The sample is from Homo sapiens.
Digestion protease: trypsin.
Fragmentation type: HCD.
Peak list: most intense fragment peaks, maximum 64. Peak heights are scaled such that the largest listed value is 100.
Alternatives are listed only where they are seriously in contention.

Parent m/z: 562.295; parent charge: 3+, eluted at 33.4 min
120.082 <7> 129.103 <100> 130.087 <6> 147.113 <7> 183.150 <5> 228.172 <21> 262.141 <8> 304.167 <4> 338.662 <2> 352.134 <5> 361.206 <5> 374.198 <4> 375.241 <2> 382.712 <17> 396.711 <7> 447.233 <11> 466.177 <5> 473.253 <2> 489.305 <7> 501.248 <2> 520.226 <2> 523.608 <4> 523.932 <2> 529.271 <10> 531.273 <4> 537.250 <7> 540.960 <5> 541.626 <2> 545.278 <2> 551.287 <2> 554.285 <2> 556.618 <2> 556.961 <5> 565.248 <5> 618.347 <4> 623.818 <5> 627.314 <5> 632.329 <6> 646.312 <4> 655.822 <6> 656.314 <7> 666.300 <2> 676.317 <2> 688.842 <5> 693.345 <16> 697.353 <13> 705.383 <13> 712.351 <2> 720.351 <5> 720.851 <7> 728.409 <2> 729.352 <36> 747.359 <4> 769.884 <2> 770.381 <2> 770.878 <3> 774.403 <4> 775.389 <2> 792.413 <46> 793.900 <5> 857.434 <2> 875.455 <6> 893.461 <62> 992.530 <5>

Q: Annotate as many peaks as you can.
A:
ion	m/z
y1 +K	147.11
y2 +D	262.14
y3 +V	361.21
y4 +K	489.31
y5 +E	618.35
y6 +S	705.38
y9 +VTS	992.53
y11 2+ +M[+15.9949]N	627.31
y12 2+ +G	655.82
y13 2+ +F	729.35
y14 3+ +K	529.27
b2 +VK	228.17
b3 +F	375.24
b6 +GM[+15.9949]N	693.35
b7 +V	792.41
b7 2+	396.71
b8 +T	893.46
b8 2+	447.23
b14 2+	769.88
y1-H2O	129.10
y1-NH3	130.09
y10-NH3 2+	545.28
y12-CH4SO 2+	623.82
y13-CH4SO 2+	697.35
y13-H2O 2+	720.35
b6-NH3	676.32
b6-NH3 2+	338.66
b7-CH4SO	728.41
b7-H2O	774.40
b7-NH3	775.39
b8-H2O	875.46
precursor-CH4SO 3+	540.96
precursor-NH3 3+	556.62
int(FGM[+15.9949])	352.13
int(FGM[+15.9949]N)	466.18
Imm-F	120.08
y13-H2O 2+ isotope	720.85
b14 2+ isotope	770.38
b14 2+ 2nd isotope	770.88

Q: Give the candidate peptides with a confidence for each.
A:
#1 VKFGM[+15.9949]NVTSSEKVDK | 99%